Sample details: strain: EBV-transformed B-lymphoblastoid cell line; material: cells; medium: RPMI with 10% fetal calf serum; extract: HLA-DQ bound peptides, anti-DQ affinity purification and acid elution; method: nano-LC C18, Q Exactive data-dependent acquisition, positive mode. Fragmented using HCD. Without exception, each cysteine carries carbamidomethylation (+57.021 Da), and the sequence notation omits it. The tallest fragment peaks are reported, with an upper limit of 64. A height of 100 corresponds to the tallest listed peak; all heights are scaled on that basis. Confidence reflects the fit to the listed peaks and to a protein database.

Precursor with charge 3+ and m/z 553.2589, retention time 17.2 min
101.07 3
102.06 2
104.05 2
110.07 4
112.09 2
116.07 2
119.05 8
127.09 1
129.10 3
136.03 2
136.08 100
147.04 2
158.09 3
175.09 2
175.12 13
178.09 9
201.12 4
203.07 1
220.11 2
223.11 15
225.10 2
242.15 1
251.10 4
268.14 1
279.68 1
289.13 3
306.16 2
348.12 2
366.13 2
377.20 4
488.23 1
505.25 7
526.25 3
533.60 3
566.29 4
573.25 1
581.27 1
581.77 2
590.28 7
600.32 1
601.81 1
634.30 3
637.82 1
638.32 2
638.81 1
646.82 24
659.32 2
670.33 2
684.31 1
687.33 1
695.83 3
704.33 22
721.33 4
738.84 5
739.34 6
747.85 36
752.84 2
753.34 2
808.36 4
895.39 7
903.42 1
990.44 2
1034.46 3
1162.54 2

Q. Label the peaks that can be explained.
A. {"101.07": "immonium Q", "102.06": "immonium E", "104.05": "immonium M", "112.09": "immonium R-NH3", "136.08": "immonium Y", "158.09": "y1-NH3", "175.12": "y1", "203.07": "int(SD)", "223.11": "a2", "242.15": "int(LQ)", "251.10": "b2", "289.13": "y2-NH3", "306.16": "y2", "348.12": "b3-H2O", "366.13": "b3", "377.20": "y3", "488.23": "y4-NH3", "505.25": "y4", "526.25": "y9^2+", "581.27": "y10-H2O^2+", "581.77": "y10-NH3^2+", "590.28": "y10^2+", "634.30": "y5", "637.82": "y11-H2O^2+", "638.32": "y11-H2O^2+ isotope", "646.82": "y11^2+", "695.83": "y12-NH3^2+", "704.33": "y12^2+", "721.33": "y6", "738.84": "y13-H2O^2+", "739.34": "y13-NH3^2+", "747.85": "y13^2+", "808.36": "y7", "895.39": "y8", "1034.46": "y9-NH3"}

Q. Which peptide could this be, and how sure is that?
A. YSDLQRSSSEQAMR, secure

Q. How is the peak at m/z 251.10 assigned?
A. Ion b2 is the peak at m/z 251.10: the first 2 residues (YS), charge 1+.

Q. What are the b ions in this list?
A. b2 and b3.

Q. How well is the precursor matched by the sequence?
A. The calculated m/z equals 553.2581; accordingly, the error equals +1.4 ppm.

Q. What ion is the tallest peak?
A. It is immonium Y at m/z 136.08: the immonium ion of tyrosine.